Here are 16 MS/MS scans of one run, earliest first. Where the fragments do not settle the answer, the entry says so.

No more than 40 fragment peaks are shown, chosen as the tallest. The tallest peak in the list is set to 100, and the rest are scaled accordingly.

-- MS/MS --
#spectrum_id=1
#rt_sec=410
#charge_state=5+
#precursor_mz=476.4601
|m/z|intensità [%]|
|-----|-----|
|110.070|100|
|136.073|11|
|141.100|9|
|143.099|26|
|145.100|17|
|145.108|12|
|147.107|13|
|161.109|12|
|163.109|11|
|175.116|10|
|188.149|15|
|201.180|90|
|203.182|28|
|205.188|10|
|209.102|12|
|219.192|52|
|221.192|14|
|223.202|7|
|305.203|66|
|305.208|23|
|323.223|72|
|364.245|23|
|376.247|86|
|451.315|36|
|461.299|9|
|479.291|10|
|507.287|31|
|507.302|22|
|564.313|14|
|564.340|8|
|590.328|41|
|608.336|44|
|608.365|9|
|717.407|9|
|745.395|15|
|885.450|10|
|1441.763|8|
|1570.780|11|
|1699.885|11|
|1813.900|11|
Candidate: none found
Neutral mass: 2377.264 Da

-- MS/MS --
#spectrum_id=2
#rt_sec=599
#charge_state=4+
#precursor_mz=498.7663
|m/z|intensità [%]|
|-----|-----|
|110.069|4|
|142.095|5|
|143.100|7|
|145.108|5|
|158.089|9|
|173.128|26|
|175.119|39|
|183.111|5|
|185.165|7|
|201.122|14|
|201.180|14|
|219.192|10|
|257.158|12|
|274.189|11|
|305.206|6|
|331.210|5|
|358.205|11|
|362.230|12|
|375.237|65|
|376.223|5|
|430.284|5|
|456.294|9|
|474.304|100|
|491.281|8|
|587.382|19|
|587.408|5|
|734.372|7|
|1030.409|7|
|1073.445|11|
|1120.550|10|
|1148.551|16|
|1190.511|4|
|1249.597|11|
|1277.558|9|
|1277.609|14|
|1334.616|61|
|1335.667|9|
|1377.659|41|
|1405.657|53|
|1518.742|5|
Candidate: no confident match
Neutral mass: 1991.036 Da

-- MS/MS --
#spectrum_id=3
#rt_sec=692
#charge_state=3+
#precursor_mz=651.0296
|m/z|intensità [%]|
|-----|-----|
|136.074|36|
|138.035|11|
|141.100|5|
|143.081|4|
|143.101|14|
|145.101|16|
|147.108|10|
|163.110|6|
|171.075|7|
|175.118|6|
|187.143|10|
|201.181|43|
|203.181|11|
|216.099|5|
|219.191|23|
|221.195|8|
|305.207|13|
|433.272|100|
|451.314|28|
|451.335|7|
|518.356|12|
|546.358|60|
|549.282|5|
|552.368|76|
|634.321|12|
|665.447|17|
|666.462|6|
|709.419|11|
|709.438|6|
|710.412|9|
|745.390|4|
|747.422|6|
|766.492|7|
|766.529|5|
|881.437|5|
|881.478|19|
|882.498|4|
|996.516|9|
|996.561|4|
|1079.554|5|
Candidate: no reliable match
Neutral mass: 1950.067 Da

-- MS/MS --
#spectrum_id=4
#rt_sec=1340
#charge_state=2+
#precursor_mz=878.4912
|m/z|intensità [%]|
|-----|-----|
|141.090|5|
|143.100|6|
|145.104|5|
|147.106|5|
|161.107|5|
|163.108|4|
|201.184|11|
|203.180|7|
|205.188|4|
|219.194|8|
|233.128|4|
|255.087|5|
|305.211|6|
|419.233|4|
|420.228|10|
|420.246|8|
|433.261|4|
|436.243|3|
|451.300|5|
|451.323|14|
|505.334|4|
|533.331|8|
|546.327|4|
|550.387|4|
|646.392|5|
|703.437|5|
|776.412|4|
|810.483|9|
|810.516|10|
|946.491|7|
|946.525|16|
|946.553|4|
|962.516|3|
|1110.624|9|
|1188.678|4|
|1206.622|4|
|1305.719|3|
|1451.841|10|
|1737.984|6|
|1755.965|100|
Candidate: [iTRAQ8plex]-DLLGGADPYVK[iTRAQ8plex]
Certainty: probable, 95%
Mods: an iTRAQ 8-plex tag on the N-terminus and an iTRAQ 8-plex tag on K11
Matched intensity: 24%
Bond coverage: 7 of 10
Protein: Synaptotagmin-2 (Ahy_B06g079813, A0A444YGB7)
Residues: 276-286
Species: Arachis hypogaea
Neutral mass: 1754.968 Da
Fragment matches: b1 (420.246), y1 (451.323), a2 (505.334), b2 (533.331), y2 (550.387), b4 (703.437), y4 (810.516), b7 (946.525), y8 (1110.624), b10 (1305.719)

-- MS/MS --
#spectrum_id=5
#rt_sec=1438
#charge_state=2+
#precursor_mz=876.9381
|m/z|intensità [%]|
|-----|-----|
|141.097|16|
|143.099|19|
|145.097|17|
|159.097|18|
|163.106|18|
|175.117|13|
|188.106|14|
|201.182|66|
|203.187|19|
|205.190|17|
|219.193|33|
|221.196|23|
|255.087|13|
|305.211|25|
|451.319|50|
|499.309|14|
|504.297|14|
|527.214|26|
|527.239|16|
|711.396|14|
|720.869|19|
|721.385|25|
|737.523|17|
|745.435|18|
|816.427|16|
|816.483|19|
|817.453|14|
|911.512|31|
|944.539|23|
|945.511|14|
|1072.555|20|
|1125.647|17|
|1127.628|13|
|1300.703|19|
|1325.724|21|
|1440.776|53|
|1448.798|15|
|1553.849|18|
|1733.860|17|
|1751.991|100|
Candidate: [Acetyl]-ANNNATTLSLEMK[iTRAQ8plex]
Certainty: likely, 65%
Neutral mass: 1751.862 Da
Fragment matches: cleaved tag (305.211), y1 (451.319), y6-NH3++ (504.297), b5 (527.214), y3 (711.396), y5 (911.512), y7 (1125.647)

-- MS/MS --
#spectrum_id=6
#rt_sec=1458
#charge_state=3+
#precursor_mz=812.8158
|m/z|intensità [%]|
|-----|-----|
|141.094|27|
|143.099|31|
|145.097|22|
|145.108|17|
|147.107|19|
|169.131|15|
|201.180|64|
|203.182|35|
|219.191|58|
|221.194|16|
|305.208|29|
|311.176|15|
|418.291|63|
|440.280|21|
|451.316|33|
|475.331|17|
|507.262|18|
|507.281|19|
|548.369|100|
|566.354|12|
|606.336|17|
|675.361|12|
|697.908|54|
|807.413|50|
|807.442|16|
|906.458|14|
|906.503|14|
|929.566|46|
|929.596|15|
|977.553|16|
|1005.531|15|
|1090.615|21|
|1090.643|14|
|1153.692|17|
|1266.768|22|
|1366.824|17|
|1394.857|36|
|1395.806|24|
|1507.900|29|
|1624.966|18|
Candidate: unknown
Neutral mass: 2435.426 Da

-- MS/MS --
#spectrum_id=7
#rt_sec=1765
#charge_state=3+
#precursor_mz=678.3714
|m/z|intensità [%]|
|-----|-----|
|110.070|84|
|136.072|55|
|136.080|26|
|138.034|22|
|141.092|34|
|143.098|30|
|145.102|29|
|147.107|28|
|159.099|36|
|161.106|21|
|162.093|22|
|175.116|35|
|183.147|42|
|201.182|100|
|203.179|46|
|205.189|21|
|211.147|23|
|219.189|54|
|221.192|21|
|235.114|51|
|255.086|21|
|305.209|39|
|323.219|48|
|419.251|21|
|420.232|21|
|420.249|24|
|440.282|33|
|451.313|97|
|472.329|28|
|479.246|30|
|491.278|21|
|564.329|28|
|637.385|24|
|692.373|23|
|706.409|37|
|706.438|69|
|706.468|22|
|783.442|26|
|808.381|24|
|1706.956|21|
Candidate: unassigned
Neutral mass: 2032.092 Da

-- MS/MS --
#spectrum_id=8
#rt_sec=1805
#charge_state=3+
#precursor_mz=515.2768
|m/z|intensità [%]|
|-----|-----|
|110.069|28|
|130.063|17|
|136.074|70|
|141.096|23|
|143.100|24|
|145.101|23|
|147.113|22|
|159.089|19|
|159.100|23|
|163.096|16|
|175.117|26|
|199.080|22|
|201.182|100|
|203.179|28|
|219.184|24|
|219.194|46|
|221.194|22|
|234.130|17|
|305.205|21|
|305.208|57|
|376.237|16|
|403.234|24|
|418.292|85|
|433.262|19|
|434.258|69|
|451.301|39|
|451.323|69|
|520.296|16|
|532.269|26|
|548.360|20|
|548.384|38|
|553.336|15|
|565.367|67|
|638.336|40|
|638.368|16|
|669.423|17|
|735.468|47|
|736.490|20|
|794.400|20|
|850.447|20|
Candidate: [iTRAQ8plex]-EFGLNFEEVR
Certainty: possible, 50%
Neutral mass: 1542.809 Da
Fragment matches: y1 (175.117), y3 (403.234), b1 (434.258), y4 (532.269), a2 (553.336), b3 (638.336)

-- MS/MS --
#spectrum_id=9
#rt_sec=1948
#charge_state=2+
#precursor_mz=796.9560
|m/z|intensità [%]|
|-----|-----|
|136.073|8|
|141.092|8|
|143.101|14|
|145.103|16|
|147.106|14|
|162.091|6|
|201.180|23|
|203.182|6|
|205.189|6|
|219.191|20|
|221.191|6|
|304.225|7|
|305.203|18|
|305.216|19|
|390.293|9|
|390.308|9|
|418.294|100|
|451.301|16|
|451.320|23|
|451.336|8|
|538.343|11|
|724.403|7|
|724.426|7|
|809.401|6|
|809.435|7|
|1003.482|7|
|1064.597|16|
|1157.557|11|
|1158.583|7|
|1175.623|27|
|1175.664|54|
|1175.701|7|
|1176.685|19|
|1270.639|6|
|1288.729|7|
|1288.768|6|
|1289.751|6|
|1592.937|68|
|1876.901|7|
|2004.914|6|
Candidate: no peptide assigned
Neutral mass: 1591.897 Da

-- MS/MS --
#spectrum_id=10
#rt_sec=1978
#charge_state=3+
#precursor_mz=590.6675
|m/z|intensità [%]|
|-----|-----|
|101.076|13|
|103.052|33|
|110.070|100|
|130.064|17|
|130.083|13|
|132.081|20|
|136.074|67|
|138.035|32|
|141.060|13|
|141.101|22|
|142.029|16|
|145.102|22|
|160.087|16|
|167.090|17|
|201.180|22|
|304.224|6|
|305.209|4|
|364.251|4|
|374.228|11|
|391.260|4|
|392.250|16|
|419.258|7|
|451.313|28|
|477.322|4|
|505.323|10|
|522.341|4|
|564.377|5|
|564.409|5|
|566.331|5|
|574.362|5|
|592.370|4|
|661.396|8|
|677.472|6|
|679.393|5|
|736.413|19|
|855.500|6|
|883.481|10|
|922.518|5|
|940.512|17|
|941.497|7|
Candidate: none found
Neutral mass: 1768.981 Da

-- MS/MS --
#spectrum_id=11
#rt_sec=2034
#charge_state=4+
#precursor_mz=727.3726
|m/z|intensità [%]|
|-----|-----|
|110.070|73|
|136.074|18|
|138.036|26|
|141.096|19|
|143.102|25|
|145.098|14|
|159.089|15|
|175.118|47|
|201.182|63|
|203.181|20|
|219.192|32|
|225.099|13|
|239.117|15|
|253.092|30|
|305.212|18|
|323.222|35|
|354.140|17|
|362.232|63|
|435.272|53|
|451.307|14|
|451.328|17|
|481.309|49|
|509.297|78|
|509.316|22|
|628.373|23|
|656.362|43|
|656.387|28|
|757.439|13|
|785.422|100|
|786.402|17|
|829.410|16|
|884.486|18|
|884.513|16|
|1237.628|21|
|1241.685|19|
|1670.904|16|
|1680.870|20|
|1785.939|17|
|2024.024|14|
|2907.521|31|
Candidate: none found
Neutral mass: 2905.461 Da

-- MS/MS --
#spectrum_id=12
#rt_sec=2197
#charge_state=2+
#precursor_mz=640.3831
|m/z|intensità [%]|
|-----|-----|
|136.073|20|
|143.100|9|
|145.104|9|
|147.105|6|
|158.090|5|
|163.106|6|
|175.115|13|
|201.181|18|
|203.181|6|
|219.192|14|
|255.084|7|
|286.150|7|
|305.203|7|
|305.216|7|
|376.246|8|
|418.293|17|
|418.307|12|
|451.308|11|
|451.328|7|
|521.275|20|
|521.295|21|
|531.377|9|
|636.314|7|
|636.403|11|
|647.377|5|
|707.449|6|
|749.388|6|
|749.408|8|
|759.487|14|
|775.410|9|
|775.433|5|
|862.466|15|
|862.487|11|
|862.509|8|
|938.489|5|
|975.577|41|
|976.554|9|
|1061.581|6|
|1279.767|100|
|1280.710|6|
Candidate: [iTRAQ8plex]-LLLDFAQR
Certainty: likely, 80%
Neutral mass: 1278.752 Da
Fragment matches: y1-NH3 (158.090), y1 (175.115), y2-NH3 (286.150), b1 (418.293), y4 (521.275), b2 (531.377), y6 (749.388), b4 (759.487), y7 (862.466)

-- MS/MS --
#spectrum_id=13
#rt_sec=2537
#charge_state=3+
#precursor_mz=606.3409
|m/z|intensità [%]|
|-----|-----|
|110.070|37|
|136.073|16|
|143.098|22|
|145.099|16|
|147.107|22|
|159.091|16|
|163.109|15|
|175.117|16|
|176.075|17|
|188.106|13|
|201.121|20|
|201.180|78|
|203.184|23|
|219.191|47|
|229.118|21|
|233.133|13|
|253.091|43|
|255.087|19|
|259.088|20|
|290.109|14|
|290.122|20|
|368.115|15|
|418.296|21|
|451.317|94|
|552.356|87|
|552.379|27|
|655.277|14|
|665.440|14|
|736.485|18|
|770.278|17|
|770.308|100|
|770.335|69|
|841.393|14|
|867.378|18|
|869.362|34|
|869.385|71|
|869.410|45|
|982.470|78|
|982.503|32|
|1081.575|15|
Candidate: no confident match
Neutral mass: 1816.001 Da

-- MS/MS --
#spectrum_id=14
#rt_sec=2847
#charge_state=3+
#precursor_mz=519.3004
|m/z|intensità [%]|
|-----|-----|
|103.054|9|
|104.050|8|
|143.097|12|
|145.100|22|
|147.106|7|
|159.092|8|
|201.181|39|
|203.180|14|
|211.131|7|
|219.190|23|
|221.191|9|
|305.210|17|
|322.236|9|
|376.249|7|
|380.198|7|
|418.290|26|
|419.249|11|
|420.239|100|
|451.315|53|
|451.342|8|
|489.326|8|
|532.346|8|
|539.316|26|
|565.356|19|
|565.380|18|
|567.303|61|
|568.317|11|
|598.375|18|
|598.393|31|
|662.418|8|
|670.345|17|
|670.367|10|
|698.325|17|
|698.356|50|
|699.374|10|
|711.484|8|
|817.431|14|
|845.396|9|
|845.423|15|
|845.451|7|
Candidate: [iTRAQ8plex]-DFMFLFK[iTRAQ8plex]
Certainty: probable, 90%
Mods: an iTRAQ 8-plex tag on the N-terminus and an iTRAQ 8-plex tag on K7
Matched intensity: 50%
Bond coverage: 6 of 6
Neutral mass: 1554.879 Da
Fragment matches: b1 (420.239), y1 (451.315), a2 (539.316), b2 (567.303), y2 (598.393), a3 (670.345), b3 (698.356), y3 (711.484), a4 (817.431), b4 (845.423)

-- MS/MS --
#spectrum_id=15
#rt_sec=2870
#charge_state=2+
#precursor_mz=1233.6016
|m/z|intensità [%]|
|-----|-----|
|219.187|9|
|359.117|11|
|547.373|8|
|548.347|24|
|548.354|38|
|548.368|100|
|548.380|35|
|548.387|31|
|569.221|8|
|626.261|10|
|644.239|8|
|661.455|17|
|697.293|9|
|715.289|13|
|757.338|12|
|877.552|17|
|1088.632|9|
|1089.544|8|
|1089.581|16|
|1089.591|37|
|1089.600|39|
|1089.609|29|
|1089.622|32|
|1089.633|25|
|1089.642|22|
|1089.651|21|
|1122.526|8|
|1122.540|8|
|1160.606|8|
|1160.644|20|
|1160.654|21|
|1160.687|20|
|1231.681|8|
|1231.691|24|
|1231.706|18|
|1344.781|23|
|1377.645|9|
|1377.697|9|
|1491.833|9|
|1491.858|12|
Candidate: no reliable match
Neutral mass: 2465.189 Da

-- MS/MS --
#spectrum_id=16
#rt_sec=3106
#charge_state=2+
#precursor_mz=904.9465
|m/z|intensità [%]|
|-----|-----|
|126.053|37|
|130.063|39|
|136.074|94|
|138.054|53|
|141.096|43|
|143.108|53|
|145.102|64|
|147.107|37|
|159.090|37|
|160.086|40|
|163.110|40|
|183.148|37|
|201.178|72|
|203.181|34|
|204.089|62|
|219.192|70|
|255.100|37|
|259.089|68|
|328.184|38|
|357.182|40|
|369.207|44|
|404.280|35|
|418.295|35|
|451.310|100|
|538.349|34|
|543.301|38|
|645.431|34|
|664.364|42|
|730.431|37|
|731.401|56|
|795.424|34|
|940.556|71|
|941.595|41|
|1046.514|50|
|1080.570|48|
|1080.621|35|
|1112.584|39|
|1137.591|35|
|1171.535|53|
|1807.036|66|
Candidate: no confident match
Neutral mass: 1807.878 Da

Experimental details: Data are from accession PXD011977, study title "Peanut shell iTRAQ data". Biological source: Arachis hypogaea. Experimental condition: run type: fraction series; material: shell; extract: high-pH reversed-phase peptide fraction; itraq channels: mixed treatment conditions. Peptides were generated by digestion with trypsin. Data were collected on TripleTOF 5600.